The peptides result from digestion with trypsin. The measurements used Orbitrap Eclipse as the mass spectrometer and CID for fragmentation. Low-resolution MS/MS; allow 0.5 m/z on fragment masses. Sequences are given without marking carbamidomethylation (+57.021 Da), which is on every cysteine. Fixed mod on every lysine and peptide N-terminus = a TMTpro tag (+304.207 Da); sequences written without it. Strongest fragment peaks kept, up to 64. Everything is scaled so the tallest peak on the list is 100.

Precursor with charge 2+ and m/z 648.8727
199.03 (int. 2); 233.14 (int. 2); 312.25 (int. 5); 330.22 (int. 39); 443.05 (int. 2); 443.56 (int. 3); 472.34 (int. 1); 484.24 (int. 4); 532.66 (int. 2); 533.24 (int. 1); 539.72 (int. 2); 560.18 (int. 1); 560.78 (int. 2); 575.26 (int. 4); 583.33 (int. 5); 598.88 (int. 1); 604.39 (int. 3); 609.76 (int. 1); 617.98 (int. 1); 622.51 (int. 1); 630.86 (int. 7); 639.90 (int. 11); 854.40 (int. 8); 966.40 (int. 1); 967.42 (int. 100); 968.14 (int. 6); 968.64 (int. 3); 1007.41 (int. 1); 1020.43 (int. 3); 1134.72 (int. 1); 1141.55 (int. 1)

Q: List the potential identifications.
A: FSTDVLPTL (0.99)

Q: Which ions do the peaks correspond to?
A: 233.14 = y2 | 312.25 = y3-18 | 330.22 = y3 | 639.90 = parent-18^2+ | 854.40 = b5 | 967.42 = b6

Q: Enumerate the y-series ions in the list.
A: y2 and y3.

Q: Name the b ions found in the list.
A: b5 and b6.

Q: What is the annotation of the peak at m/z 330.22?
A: The identity of the m/z 330.22 peak is y3: the last 3 residues (PTL), charge 1+.

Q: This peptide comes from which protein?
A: Phosducin (Pdc, Q9QW08), residues 179 to 187.